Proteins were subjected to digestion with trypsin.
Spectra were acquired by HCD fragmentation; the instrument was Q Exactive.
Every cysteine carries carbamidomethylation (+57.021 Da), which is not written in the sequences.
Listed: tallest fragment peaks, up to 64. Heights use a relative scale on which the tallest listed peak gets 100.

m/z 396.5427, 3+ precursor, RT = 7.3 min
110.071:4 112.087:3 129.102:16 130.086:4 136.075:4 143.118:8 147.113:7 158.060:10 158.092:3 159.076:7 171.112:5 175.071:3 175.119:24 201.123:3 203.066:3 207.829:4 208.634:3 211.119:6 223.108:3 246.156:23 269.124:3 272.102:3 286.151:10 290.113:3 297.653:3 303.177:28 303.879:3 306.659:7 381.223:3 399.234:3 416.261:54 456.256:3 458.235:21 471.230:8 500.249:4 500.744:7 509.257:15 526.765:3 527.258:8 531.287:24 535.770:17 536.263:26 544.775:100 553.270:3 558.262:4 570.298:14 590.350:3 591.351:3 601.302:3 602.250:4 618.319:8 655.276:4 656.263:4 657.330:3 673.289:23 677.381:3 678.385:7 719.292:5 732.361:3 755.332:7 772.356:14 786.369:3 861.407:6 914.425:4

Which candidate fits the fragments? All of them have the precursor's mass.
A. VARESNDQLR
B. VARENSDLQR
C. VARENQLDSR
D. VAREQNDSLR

B.

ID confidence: very high
Ions assigned: imm(R-NH3) at 112.087, a2 at 143.118, y1-NH3 at 158.092, b2 at 171.112, internal-SD-CO at 175.071, y1 at 175.119, internal-SD at 203.066, y3++ at 208.634, y2-NH3 at 286.151, y2 at 303.177, y3-NH3 at 399.234, y3 at 416.261, b4 at 456.256, internal-AREN at 471.230, y8-H2O++ at 500.249, y8-NH3++ at 500.744, y8++ at 509.257, y4 at 531.287, y9-H2O++ at 535.770, y9-NH3++ at 536.263, y9++ at 544.775, b5-NH3 at 553.270, b5 at 570.298, y5 at 618.319, b6 at 657.330, y6 at 732.361, b7-NH3 at 755.332, b7 at 772.356, y7 at 861.407